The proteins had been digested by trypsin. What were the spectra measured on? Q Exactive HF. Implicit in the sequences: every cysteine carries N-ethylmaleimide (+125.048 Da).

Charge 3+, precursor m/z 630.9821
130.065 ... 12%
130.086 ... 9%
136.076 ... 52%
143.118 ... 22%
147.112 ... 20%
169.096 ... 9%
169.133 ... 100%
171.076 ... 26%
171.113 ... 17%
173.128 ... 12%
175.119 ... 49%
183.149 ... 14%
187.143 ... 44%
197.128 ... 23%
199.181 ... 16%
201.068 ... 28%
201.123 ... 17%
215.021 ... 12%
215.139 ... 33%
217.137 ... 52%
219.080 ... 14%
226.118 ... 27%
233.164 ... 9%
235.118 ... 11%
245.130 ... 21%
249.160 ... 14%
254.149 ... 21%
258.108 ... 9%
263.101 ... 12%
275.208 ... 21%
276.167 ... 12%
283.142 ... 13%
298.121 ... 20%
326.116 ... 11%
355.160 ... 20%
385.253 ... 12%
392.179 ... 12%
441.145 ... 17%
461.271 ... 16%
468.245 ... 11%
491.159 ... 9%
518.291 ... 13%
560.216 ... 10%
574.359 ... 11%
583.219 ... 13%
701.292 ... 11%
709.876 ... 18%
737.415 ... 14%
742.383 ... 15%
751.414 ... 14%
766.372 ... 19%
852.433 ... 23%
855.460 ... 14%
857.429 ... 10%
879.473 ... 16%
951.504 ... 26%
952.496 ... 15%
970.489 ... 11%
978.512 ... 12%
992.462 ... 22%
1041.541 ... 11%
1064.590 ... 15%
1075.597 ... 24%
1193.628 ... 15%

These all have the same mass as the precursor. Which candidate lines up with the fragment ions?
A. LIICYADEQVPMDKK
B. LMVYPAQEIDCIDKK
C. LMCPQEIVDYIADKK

LMCPQEIVDYIADKK (C). Compare the matched b and y ions: 2 for A, 3 for B and 11 for C.

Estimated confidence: secure
Fragment matches: 130.086 y1-NH3 | 136.076 Y immonium | 147.112 y1 | 217.137 a2 | 245.130 b2 | 275.208 y2 | 355.160 int PQE | 392.179 int DYI | 461.271 y4 | 468.245 int PQEI | 574.359 y5 | 583.219 int CPQE | 709.876 y12²⁺ | 737.415 y6 | 852.433 y7 | 951.504 y8 | 1064.590 y9 | 1193.628 y10